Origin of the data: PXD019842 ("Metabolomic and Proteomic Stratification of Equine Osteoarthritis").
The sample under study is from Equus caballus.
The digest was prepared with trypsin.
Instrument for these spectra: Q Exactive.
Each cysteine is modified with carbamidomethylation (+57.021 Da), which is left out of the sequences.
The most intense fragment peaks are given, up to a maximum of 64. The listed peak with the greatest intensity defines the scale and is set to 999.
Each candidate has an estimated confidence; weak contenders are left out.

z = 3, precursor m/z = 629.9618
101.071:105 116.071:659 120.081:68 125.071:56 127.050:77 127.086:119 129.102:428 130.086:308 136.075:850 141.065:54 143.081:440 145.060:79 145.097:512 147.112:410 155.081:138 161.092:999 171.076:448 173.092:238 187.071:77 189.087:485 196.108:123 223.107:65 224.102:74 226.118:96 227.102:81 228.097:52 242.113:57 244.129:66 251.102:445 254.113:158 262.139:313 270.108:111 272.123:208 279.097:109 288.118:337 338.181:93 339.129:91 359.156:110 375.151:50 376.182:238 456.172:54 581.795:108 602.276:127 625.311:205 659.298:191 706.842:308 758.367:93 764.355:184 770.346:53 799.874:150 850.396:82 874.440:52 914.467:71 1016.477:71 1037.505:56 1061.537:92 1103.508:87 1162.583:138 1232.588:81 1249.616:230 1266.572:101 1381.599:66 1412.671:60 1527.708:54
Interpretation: TSTADYSTFRVGPENDK (confident)
PTMs: none
Theoretical neutral mass: 1886.8646 Da
Error: -0.6 ppm
Explained intensity: 78%
Bond coverage: 14 of 16
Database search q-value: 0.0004
Taxon: Equus caballus
Neutral mass: 1886.864 Da
Order not shown by the fragments: T1-S2, P13-E14
Identified fragments:
147.112 → y1
262.139 → y2
376.182 → y3
602.276 → y5
659.298 → y6
758.367 → y7
914.467 → y8
1061.537 → y9
1162.583 → y10
581.795 → y10++
1249.616 → y11
625.311 → y11++
1412.671 → y12
706.842 → y12++
1527.708 → y13
764.355 → y13++
799.874 → y14++
850.396 → y15++
189.087 → b2
129.102 → y1-H2O
130.086 → y1-NH3
244.129 → y2-H2O
359.156 → y3-NH3
1232.588 → y11-NH3
171.076 → b2-H2O
272.123 → b3-H2O
161.092 → a2
127.086 → int. GP-CO
145.097 → int. TA-CO
155.081 → int. GP
173.092 → int. TA
187.071 → int. AD
223.107 → int. YS-CO
227.102 → int. PE
251.102 → int. YS
270.108 → int. TAD-H2O
279.097 → int. DY
288.118 → int. TAD
375.151 → int. STAD
456.172 → int. PEND
120.081 → imm(F)
136.075 → imm(Y)